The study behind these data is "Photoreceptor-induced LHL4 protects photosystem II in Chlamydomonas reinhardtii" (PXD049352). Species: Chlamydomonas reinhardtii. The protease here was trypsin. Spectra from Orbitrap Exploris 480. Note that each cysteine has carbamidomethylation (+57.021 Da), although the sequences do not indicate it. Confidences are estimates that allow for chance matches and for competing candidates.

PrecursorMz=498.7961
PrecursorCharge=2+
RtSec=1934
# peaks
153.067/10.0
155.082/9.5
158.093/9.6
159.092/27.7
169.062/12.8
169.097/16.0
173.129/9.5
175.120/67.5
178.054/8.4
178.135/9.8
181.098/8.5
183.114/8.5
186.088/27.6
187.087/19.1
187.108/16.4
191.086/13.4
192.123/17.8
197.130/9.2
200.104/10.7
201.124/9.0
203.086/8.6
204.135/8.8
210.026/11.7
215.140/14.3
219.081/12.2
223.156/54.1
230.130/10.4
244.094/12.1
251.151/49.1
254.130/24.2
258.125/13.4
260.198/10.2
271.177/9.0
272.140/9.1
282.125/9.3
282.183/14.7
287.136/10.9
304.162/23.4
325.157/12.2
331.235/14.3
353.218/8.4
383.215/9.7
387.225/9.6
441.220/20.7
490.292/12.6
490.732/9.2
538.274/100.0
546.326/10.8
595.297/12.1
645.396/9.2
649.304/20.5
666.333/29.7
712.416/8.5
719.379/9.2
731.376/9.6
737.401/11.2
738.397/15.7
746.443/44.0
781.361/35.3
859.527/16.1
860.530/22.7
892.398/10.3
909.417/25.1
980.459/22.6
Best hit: HLTVSQALK
Certainty: almost certain
Competing matches: none close
Modifications: none
Share of listed intensity explained: 20%
Source protein: Citrate transporter-like domain-containing protein (CHLRE_09g395288v5, A0A2K3DEJ2)
Residues: 455-463
Taxon: Chlamydomonas reinhardtii
Neutral mass: 995.578 Da
Residues the ladder does not order: S5-Q6, L8-K9
Explained peaks: 260.198 (y2 +LK) | 331.235 (y3 +A) | 546.326 (y5 +SQ) | 645.396 (y6 +V) | 746.443 (y7 +T) | 859.527 (y8 +L) | 251.151 (b2 +HL) | 737.401 (b7) | 223.156 (a2) | 287.136 (internal-SQA)